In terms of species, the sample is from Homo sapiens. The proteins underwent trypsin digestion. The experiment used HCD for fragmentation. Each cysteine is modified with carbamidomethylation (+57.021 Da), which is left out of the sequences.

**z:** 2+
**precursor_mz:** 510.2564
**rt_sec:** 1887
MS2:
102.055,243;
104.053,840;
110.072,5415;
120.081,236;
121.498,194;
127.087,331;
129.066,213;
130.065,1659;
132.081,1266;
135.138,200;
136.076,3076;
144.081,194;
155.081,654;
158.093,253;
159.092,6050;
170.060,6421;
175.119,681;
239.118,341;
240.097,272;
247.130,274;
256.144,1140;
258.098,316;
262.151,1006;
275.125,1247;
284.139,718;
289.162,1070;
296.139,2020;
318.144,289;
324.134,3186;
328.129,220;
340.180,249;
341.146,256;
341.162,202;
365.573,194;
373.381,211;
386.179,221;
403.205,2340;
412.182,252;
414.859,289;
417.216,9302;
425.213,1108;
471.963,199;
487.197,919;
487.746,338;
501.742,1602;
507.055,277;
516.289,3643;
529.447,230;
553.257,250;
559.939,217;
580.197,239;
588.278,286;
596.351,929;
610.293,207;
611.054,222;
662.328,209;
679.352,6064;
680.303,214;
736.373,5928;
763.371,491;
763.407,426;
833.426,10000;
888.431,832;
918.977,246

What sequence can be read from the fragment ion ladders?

The neutral mass of the precursor (m/z 510.2564, 2+) is 1018.498 Da.

y series read C-terminus first; origin at water plus a proton (19.018):
y1 175.119: +156.101 = R
y ion 289.162: +114.043 = perhaps N, or G + G
y ion 403.205: +114.043 = N
y ion 516.289: +113.084 = L/I
y ion 679.352: +163.063 = Y
y ion 736.373: +57.021 = G
y ion 833.426: +97.053 = P
Step from the last y ion to MH+: 186.08 = W

We read the b series from the N-terminus, starting from a proton (1.007):
b2 284.139: +283.132 = maybe P + W; order not shown
b3 341.162: +57.023 = G

Reading, N- to C-terminus: WPGYLN[gap 114.043]R (unresolved stretches are given as masses). Each L may be isoleucine.

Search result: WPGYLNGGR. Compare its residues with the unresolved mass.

114.043 Da is GG, whose residues add up to 114.043.
Calculated mass 1018.498 Da; observed 1018.498 Da.

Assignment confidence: confident, 99%
Fragment assignments: 175.119 = y_1, 289.162 = y_3, 403.205 = y_4, 516.289 = y_5, 679.352 = y_6, 340.180 = y_6^2, 736.373 = y_7, 833.426 = y_8, 417.216 = y_8^2, 284.139 = b_2, 341.162 = b_3, 158.093 = y_1-17, 386.179 = y_4-17, 662.328 = y_6-17, 256.144 = a_2, 501.742 = precursor-17^2, 127.087 = PG-28 internal, 155.081 = PG internal, 318.144 = PGY internal, 136.076 = immonium Y, 159.092 = immonium W